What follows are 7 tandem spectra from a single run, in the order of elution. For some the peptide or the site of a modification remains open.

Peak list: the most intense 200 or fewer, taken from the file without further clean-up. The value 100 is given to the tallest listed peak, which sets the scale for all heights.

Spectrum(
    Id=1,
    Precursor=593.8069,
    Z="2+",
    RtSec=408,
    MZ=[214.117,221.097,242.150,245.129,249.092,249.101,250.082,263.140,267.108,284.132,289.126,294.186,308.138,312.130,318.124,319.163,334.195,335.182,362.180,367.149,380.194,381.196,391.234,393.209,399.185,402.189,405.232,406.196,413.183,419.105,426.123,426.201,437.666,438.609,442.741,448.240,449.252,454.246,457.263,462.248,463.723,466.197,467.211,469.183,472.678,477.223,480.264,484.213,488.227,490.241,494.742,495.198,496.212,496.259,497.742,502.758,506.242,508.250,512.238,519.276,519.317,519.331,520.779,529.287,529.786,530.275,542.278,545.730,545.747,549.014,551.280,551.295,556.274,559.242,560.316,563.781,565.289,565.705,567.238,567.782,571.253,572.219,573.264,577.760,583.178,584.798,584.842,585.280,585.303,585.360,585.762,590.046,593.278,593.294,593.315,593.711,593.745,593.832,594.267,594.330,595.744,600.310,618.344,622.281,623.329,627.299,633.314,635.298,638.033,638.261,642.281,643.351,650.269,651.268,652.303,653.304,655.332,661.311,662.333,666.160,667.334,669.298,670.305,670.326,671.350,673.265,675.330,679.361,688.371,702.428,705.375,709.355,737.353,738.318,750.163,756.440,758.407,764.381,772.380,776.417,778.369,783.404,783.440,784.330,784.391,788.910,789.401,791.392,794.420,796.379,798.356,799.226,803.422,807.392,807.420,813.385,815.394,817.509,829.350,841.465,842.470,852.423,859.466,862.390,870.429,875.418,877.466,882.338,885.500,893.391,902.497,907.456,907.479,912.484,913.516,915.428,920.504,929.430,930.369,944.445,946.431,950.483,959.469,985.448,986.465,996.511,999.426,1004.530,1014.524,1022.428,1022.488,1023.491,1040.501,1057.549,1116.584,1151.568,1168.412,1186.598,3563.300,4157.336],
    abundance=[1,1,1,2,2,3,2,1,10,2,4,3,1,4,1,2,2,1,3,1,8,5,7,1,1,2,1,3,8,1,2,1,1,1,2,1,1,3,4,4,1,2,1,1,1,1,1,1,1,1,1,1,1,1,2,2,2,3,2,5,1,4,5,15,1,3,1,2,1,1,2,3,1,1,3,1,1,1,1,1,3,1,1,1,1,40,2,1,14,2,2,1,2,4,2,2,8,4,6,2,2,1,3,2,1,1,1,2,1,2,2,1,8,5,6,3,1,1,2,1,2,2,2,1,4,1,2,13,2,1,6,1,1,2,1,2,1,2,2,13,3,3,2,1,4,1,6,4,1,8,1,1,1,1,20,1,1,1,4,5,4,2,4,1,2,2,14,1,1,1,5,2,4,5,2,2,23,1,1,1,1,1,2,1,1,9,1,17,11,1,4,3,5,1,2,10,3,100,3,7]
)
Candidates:
#1 TAHTASVLSDGK (high)
Calculated mass: 1185.5990 Da
Bond coverage: 9 of 11
Protein match: Uncharacterized protein (XAT740_LOCUS47547, A0A816APP4)
Neutral mass: 1185.599 Da
Peak assignments: 319.163 = y3, 406.196 = y4, 519.276 = y5, 618.344 = y6, 705.375 = y7, 776.417 = y8, 877.466 = y9, 1014.524 = y10, 1040.501 = b11, 758.407 = y8-H2O, 380.194 = y8-NH3++, 859.466 = y9-H2O, 996.511 = y10-H2O, 1022.488 = b11-H2O, 584.798 = precursor-H2O++, 585.303 = precursor-H2O++ iso1, 1023.491 = b11-H2O iso1

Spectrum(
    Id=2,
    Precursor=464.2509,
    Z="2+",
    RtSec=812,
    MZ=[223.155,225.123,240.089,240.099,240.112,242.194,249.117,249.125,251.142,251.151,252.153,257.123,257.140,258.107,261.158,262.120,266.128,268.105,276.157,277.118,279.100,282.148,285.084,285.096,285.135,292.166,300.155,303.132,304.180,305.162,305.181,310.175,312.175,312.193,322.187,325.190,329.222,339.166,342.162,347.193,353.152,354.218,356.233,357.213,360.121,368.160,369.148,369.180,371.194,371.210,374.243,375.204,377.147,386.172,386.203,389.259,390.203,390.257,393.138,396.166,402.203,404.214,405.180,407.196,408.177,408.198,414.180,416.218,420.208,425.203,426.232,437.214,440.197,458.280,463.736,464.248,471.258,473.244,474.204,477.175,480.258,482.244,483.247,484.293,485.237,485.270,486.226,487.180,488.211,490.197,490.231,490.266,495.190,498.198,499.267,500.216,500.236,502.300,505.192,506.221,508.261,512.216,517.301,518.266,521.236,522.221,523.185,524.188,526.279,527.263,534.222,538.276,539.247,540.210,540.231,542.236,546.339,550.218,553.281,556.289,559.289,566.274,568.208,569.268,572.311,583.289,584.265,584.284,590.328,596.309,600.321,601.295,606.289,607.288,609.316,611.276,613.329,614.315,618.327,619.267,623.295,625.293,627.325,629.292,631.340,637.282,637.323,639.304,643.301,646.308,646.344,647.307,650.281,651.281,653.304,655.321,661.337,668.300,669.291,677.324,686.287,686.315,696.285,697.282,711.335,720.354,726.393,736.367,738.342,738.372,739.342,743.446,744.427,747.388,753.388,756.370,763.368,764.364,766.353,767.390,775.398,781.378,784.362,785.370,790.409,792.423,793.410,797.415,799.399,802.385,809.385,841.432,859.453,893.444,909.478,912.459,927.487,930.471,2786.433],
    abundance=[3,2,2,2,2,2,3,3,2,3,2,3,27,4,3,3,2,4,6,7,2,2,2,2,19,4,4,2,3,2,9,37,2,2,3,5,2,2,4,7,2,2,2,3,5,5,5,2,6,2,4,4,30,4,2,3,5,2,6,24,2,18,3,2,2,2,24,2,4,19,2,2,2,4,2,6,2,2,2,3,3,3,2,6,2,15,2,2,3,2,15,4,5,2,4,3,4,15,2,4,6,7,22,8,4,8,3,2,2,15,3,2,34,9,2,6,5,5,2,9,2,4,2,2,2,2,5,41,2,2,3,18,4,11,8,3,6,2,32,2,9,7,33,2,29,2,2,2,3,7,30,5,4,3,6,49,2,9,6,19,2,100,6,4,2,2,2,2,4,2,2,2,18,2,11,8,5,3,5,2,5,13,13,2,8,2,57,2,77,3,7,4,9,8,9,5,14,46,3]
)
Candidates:
#1 KLFNDYK (high)
Calculated mass: 926.4862 Da
Bond coverage: 5 of 6
Neutral mass: 926.487 Da
Peak assignments: 310.175 = y2, 425.203 = y3, 539.247 = y4, 686.315 = y5, 799.399 = y6, 389.259 = b3, 618.327 = b5, 292.166 = y2-H2O, 407.196 = y3-H2O, 408.177 = y3-NH3, 521.236 = y4-H2O, 522.221 = y4-NH3, 668.300 = y5-H2O, 669.291 = y5-NH3, 600.321 = b5-H2O, 601.295 = b5-NH3, 590.328 = a5, 464.248 = precursor++, 375.204 = internal LFN, 377.147 = internal FND, 393.138 = internal NDY, 490.231 = internal LFND, 540.210 = internal FNDY

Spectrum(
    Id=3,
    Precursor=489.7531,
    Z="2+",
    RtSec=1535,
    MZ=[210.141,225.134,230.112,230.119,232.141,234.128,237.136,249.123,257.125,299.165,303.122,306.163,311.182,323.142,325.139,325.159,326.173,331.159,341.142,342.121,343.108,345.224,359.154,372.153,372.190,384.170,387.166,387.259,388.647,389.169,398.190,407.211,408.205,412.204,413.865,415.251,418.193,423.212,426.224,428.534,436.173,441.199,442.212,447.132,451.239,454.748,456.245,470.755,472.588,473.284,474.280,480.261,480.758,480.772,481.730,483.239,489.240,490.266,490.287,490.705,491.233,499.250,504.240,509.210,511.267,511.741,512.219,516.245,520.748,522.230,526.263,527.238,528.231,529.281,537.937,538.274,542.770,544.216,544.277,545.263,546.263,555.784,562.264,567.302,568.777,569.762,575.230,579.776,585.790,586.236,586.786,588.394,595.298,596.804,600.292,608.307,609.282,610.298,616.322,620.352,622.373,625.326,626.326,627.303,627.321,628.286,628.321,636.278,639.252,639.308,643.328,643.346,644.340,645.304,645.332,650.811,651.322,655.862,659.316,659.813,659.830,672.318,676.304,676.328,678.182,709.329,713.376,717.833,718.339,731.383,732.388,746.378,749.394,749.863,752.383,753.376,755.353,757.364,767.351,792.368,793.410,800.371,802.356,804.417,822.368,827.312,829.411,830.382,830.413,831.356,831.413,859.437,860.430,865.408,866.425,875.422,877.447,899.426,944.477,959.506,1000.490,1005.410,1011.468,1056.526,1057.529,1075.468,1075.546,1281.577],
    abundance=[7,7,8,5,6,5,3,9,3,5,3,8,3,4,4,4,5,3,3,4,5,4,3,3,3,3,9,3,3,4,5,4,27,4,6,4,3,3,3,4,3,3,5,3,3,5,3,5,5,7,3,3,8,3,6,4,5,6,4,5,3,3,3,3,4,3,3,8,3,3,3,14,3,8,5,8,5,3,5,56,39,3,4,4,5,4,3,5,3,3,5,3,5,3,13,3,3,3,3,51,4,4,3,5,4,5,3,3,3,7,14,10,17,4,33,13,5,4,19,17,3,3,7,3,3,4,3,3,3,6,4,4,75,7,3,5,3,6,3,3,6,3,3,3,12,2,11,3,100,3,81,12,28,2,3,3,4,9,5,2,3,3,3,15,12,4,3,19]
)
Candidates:
#1 TQEFQIGR (fairly high)
Calculated mass: 977.4930 Da
Bond coverage: 6 of 7
Neutral mass: 977.492 Da
Peak assignments: 232.141 = y2, 345.224 = y3, 473.284 = y4, 620.352 = y5, 749.394 = y6, 877.447 = y7, 230.112 = b2, 359.154 = b3, 731.383 = y6-H2O, 859.437 = y7-H2O, 860.430 = y7-NH3, 341.142 = b3-H2O, 331.159 = a3, 732.388 = y6-H2O iso1

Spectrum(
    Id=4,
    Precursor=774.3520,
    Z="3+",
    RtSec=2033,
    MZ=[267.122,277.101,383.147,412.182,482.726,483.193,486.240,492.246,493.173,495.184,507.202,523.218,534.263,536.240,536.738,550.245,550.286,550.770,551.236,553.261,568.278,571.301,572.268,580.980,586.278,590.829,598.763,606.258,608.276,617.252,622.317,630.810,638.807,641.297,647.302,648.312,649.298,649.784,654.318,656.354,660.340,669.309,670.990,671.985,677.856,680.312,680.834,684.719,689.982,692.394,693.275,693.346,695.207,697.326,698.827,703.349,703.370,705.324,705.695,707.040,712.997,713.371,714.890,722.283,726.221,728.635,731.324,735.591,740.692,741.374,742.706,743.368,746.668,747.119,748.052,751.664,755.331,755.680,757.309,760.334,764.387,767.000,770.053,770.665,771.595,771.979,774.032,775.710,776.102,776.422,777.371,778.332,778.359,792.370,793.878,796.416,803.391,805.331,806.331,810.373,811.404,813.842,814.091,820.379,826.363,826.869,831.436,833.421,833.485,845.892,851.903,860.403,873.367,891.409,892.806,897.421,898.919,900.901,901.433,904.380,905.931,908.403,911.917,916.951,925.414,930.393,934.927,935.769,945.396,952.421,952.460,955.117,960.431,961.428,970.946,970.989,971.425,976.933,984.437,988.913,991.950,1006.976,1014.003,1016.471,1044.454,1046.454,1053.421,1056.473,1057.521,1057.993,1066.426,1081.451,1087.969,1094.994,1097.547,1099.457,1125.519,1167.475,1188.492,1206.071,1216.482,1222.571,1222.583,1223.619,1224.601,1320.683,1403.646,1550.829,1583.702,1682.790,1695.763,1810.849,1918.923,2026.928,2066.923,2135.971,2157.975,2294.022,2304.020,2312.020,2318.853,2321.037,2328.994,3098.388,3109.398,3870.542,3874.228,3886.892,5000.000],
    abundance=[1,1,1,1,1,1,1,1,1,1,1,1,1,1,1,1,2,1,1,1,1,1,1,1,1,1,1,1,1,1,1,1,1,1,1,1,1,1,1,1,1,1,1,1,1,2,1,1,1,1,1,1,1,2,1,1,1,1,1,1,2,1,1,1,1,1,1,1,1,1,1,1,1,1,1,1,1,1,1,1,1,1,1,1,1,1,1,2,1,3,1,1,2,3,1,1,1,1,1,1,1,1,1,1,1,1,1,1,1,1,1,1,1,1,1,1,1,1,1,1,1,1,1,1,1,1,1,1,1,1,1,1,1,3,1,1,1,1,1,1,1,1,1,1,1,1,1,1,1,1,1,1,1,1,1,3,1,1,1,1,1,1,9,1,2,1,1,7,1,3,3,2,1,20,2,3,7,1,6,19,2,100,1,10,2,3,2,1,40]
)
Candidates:
#1 YMSEQVSHHPPVSAFTC[Carbamidomethyl]ESK (fairly high)
Calculated mass: 2320.0253 Da
Bond coverage: 12 of 19
Neutral mass: 2320.034 Da
Peak assignments: 523.218 = y4, 1125.519 = y10, 1222.583 = y11, 680.312 = y12++, 1583.702 = y14, 792.370 = y14++, 1682.790 = y15, 1810.849 = y16, 905.931 = y16++, 647.302 = y17+++, 2026.928 = y18, 2157.975 = y19, 1099.457 = b9, 598.763 = b10++, 1044.454 = b18++, 1087.969 = b19++, 606.258 = y5-H2O, 897.421 = y16-NH3++, 961.428 = y17-H2O++, 277.101 = b2-H2O, 493.173 = b4-H2O, 1081.451 = b9-H2O, 731.324 = b13-H2O++, 891.409 = b16-NH3++, 971.425 = b17-NH3++, 2321.037 = precursor

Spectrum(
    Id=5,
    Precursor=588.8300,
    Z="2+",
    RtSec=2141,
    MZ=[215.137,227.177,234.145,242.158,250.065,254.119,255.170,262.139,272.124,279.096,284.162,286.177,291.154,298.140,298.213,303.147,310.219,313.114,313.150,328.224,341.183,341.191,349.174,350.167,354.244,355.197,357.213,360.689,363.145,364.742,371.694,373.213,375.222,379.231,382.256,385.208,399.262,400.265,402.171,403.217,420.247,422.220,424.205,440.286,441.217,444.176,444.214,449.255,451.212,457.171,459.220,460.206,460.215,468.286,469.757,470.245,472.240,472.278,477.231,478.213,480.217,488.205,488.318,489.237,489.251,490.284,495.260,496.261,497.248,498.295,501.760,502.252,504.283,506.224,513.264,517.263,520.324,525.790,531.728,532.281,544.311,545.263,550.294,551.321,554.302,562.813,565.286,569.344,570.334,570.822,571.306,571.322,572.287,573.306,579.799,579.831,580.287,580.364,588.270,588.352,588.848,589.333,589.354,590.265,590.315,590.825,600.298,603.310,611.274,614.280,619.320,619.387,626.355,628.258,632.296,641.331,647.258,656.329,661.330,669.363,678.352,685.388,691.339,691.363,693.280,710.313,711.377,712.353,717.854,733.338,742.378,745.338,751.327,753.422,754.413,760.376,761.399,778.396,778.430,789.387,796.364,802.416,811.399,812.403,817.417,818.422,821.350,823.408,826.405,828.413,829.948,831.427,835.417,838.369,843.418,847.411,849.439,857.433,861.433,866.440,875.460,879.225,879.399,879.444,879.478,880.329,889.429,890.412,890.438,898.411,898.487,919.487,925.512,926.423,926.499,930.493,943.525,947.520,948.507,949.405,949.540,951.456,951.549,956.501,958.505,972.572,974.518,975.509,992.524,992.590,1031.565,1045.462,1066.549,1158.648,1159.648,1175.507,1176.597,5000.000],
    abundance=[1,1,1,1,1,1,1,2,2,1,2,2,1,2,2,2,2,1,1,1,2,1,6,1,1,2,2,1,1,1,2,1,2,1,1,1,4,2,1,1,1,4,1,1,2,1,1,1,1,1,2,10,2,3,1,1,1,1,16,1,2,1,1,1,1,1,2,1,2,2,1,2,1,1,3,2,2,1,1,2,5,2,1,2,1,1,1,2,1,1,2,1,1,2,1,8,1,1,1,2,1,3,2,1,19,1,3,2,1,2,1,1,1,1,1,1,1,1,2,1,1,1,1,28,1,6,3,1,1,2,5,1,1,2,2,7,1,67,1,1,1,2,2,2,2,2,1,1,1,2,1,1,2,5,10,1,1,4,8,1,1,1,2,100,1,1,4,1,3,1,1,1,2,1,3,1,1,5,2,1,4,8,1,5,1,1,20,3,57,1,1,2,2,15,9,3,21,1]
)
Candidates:
#1 ALLTSTLQSDK (high)
Calculated mass: 1175.6398 Da
Bond coverage: 7 of 10
Neutral mass: 1175.645 Da
Peak assignments: 262.139 = y2, 349.174 = y3, 477.231 = y4, 691.363 = y6, 778.396 = y7, 879.444 = y8, 992.524 = y9, 298.213 = b3, 399.262 = b4, 459.220 = y4-H2O, 460.206 = y4-NH3, 861.433 = y8-H2O, 974.518 = y9-H2O, 975.509 = y9-NH3, 468.286 = b5-H2O, 898.487 = b9-NH3, 227.177 = internal LL, 328.224 = internal LLT, 403.217 = internal LTST, 400.265 = b4 iso1

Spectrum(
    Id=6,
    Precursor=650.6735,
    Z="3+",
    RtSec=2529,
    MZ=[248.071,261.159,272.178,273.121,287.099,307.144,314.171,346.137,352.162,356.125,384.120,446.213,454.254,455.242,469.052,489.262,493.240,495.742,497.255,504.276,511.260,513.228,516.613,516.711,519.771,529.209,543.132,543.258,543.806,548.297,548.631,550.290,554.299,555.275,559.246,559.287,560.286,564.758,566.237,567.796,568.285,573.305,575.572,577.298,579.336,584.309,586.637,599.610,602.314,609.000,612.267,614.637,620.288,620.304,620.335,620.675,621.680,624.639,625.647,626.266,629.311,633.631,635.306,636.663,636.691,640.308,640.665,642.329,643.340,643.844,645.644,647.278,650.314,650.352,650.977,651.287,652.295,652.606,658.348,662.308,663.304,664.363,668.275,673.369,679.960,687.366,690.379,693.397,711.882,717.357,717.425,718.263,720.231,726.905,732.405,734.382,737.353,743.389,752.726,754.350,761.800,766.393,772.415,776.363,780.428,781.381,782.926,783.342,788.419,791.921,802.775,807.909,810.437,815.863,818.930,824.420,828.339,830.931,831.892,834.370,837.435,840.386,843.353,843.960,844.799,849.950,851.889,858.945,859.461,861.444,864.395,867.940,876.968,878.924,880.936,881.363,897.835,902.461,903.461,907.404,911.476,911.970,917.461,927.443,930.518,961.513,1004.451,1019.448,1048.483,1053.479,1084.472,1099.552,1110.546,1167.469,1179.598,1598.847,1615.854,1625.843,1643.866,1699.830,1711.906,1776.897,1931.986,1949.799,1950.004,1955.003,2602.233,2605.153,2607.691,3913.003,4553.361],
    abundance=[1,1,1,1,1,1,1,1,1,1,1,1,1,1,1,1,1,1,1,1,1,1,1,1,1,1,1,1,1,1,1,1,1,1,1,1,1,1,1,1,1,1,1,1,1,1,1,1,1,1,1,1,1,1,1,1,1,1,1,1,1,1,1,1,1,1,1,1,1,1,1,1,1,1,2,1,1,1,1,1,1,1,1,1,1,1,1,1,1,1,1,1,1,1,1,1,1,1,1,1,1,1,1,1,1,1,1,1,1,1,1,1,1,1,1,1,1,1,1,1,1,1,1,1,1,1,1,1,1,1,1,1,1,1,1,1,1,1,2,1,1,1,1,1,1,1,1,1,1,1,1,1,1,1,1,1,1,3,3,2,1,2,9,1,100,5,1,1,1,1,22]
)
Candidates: no peptide assigned
Neutral mass: 1948.999 Da

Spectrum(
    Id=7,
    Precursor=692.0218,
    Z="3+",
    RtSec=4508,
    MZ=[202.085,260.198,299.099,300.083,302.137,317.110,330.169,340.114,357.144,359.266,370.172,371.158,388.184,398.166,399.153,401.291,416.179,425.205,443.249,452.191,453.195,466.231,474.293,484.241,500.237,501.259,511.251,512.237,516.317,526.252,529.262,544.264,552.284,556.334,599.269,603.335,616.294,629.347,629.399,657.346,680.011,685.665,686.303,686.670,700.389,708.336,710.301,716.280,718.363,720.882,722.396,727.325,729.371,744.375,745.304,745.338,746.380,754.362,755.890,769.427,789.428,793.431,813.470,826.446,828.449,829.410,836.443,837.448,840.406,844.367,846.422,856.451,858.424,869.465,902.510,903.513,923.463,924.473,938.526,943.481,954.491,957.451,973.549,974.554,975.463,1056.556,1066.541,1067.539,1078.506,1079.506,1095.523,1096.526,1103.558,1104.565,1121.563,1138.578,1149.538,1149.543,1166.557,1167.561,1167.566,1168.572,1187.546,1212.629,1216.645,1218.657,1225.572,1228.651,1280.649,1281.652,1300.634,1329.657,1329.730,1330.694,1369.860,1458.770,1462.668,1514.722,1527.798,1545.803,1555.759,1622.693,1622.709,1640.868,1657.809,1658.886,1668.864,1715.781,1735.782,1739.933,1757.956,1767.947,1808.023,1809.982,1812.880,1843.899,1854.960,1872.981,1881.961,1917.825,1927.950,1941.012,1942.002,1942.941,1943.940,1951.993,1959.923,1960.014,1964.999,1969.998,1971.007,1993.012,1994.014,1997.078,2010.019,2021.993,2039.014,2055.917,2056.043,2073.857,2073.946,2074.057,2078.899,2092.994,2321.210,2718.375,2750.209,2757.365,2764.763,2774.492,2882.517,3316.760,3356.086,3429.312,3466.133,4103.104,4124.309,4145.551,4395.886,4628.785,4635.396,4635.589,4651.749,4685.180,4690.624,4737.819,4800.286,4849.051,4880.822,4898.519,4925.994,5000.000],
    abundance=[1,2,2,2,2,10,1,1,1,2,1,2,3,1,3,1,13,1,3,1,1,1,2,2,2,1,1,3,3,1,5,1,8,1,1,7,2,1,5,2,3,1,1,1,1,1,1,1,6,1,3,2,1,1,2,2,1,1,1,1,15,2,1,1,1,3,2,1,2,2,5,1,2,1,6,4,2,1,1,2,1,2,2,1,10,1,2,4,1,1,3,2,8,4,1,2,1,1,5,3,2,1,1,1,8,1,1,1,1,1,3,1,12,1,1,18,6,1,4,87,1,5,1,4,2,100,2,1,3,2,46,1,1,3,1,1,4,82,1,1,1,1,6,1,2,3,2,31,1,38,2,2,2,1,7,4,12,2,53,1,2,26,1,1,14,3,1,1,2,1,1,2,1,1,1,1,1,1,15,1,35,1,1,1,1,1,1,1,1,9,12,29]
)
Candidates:
#1 NSDVISDLIKEQDEEVLK (medium)
#2 NSDIVSDLIKEQDEEVLK (very low)
The peaks leave doubt about the order of one residue pair.
Neutral mass: 2073.044 Da
Peak assignments under the best match: 260.198 = y2, 359.266 = y3, 1458.770 = y12, 1545.803 = y13, 1658.886 = y14, 1757.956 = y15, 1872.981 = y16, 1960.014 = y17, 202.085 = b2, 317.110 = b3, 416.179 = b4, 529.262 = b5, 616.294 = b6, 1927.950 = b17, 720.882 = y12-H2O++, 1527.798 = y13-H2O, 1640.868 = y14-H2O, 1739.933 = y15-H2O, 1854.960 = y16-H2O, 1942.002 = y17-H2O, 299.099 = b3-H2O, 300.083 = b3-NH3, 398.166 = b4-H2O, 399.153 = b4-NH3, 511.251 = b5-H2O, 512.237 = b5-NH3, 599.269 = b6-NH3, 388.184 = a4, 2074.057 = precursor, 302.137 = internal SDV

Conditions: This one is from Adineta vaga. Experimental condition: material: whole animal soluble protein extract. The protein sample was treated with trypsin for digestion. MS used: timsTOF Pro.